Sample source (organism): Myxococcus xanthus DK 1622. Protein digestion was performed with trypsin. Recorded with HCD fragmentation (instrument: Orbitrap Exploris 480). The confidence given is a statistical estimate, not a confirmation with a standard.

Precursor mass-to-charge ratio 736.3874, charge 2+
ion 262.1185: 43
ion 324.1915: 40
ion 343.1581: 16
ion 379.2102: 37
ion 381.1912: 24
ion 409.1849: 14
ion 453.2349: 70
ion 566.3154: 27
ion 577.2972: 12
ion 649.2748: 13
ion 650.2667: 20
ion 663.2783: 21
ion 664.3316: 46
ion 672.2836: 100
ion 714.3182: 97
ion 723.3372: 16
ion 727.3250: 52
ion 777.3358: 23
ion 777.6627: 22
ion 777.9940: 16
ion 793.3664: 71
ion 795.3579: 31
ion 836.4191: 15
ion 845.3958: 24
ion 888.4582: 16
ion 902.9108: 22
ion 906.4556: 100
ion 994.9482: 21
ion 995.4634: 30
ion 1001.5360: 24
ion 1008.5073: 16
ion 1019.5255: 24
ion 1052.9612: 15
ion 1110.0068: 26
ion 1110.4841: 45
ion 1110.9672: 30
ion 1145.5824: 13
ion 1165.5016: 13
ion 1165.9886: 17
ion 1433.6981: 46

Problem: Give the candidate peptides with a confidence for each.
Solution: [-17.0265]-QIVEILESSDVTR - confident, 99%

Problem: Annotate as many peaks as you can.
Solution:
ion	m/z
b3	324.1915
b4	453.2349
b5	566.3154
y5	577.2972
y6	664.3316
y7	793.3664
y8-H2O	888.4582
y8	906.4556
y9-H2O	1001.5360
y9	1019.5255
Probably mixed in: GFGFIAQDDGGADVFC[+57.0215]HHTAIQTDGFR, 4+, precursor 735.58. Ions: b3 262.1185, y3 379.2102, b4 409.1849, y6 723.3372, y9 1008.5073